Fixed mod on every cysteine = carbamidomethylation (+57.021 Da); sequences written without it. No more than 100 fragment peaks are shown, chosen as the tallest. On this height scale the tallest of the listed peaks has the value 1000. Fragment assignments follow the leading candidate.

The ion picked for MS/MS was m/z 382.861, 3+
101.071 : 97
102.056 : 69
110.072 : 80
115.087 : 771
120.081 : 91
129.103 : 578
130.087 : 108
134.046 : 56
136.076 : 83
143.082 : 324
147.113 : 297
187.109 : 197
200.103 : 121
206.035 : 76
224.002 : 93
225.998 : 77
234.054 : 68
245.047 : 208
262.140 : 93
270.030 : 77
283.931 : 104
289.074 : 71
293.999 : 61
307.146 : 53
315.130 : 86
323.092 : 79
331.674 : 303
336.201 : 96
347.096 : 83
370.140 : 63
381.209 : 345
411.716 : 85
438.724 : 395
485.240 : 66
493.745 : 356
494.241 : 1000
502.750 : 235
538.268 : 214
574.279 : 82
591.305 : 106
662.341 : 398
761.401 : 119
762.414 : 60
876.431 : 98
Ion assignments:
494.24 y8-NH3 2+
115.09 a2
129.10 y1-H2O
662.34 y5
438.72 y7 2+
493.75 y8-H2O 2+
381.21 y6 2+
143.08 b2
331.67 y5 2+
147.11 y1
502.75 y8 2+
538.27 y9 2+
200.10 AQ internal
761.40 y6
130.09 y1-NH3
591.31 y4
876.43 y7
101.07 Q immonium
315.13 AQD internal
411.72 b8-H2O 2+
574.28 y4-NH3
485.24 b5
307.15 y2
ID: AAQDVAQRCK
Assignment confidence: 0.99
Other candidates: none
Mods: only the fixed ones; Calculated monoisotopic mass: 1145.5611 Da; Share of listed intensity explained: 77%; Bonds covered: 8 of 9; Species: Homo sapiens; Precursor neutral mass: 1145.561 Da

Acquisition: The specimen is from Homo sapiens. The sample: material: colorectal tissue, microdissected cells (FFPE); clinical group: adenoma. Spectra were acquired by HCD fragmentation.